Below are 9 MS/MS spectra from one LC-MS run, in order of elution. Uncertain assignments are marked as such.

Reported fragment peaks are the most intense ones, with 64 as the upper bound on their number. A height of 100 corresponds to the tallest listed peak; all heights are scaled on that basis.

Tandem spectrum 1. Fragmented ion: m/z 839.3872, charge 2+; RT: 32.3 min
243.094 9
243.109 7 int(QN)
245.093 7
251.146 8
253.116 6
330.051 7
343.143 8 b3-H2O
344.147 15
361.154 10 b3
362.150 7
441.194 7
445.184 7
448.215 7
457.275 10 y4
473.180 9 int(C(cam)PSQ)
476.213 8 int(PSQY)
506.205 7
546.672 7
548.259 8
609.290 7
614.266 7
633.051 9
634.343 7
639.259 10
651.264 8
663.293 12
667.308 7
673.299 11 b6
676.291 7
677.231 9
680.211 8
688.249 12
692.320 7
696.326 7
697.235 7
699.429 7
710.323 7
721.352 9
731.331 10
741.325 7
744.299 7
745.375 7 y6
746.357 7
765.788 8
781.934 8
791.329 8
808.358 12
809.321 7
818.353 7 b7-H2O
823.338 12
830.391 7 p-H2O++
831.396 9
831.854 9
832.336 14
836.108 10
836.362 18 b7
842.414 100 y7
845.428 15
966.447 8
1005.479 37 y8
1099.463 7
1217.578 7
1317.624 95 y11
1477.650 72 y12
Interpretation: LSC(cam)PSQYPC(cam)QNPVK
Reliability: high
Molecular formula: C71H112N20O23S2

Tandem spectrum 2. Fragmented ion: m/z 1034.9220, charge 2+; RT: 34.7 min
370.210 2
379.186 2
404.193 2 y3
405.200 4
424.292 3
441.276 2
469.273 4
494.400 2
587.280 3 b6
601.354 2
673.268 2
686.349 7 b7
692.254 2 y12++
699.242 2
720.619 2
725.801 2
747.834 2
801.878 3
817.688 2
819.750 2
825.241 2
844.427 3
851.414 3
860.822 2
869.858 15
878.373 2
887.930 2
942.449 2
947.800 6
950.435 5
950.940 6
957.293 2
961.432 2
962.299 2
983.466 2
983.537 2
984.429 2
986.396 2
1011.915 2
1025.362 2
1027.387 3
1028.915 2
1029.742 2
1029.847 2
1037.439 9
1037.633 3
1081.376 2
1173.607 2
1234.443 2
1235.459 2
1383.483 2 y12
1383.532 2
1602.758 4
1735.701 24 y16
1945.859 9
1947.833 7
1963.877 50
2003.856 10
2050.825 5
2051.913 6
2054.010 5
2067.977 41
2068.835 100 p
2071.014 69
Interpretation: VSM(ox)PGVVC(cam)EDGC(cam)SGDVC(cam)PK
Reliability: low

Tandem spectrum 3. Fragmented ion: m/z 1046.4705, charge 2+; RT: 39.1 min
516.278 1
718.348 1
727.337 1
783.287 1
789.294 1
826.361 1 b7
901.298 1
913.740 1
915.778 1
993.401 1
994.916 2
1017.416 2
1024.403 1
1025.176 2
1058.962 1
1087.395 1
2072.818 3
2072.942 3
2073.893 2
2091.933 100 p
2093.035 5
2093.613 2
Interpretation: HGTC(cam)EQISGDYELTATPGR
Reliability: low

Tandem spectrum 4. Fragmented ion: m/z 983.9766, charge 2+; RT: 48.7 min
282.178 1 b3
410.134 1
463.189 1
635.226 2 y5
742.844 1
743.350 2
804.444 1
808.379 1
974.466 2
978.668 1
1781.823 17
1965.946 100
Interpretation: AIPEEHKTALELFGC(cam)DH
Reliability: low

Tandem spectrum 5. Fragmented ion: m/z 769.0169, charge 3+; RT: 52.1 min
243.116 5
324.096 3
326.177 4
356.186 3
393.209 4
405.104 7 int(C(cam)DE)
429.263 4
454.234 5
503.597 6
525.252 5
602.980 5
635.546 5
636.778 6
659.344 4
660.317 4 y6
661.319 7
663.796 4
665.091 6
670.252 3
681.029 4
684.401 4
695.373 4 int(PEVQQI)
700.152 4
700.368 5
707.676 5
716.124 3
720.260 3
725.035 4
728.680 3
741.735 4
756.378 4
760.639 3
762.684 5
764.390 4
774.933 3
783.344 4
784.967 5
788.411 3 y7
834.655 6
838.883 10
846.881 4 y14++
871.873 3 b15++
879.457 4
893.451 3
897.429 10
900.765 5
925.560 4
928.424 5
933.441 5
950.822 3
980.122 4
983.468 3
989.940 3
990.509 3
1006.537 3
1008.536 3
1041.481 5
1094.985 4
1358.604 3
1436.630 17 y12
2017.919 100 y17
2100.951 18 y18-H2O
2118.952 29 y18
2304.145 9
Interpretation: DATPEVQQIC(cam)DEMKPSAEEK
Reliability: high
Molecular formula: C94H153N25O38S2
Source protein: Zgc:153704 (LOC115204397, A0A674EJ82)

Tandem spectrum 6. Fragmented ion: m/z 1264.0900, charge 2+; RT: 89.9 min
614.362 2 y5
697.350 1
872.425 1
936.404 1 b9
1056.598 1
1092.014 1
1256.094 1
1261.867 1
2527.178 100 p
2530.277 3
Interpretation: SPGSIM(ox)EAFFYSTTSYQPAWLK
Reliability: low

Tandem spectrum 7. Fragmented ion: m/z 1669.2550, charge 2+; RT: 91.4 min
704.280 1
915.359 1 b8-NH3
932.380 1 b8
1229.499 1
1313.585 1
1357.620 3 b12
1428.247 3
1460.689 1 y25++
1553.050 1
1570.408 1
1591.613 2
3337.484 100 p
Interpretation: C(cam)WATTTPNPQSLPQWDLLIDGC(cam)SYQDDR
Reliability: low

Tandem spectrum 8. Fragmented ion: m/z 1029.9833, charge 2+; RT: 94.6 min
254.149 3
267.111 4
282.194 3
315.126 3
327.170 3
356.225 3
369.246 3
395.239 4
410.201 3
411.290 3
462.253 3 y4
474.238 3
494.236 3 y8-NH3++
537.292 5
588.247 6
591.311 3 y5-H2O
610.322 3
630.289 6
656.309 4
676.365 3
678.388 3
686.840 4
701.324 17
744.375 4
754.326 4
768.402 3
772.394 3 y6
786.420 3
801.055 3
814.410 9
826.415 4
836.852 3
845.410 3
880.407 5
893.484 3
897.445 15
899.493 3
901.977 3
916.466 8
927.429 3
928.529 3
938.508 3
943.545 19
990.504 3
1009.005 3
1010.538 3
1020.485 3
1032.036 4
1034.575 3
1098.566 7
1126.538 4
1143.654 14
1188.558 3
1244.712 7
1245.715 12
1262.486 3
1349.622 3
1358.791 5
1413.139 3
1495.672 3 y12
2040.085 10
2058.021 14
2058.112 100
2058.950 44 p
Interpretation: LGMYVFSQEMTYFSDLK
Reliability: low
Probable co-eluting peptide: ALAGC(cam)DLLTISPSLLGELSK, 2+, precursor 1029.56. Ions: 588.247: b6 | 701.324: b7 | 814.410: b8 | 943.545: y9 | 1143.654: y11 | 1244.712: y12

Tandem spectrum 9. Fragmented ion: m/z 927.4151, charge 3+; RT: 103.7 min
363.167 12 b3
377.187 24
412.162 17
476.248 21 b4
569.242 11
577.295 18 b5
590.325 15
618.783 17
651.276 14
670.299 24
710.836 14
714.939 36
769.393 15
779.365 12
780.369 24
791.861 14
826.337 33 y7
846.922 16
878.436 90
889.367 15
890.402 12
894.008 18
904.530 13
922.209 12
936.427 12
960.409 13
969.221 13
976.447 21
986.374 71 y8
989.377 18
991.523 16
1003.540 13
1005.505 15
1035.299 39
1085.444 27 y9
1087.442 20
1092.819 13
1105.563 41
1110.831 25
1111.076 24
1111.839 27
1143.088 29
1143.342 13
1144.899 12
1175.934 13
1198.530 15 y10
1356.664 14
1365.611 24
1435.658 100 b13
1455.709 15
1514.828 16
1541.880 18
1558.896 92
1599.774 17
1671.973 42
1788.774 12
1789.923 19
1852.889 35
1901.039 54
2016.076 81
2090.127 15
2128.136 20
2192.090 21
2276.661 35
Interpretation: AQYITDGEVC(cam)VQAFLVC(cam)C(cam)TEMASK
Reliability: moderate
Other contenders: AQYITDGDVC(cam)IQAFLVC(cam)C(cam)TEMASK (very low)
Another sequence also explains some of the peaks.

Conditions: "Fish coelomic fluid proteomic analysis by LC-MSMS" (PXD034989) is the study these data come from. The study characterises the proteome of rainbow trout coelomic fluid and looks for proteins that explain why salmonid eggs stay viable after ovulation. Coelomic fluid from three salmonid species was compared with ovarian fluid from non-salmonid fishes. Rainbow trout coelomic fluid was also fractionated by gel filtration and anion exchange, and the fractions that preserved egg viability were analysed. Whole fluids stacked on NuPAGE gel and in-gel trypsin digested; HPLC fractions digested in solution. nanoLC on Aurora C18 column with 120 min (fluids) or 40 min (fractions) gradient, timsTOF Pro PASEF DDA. Enzyme: trypsin. Instrument for these spectra: timsTOF Pro.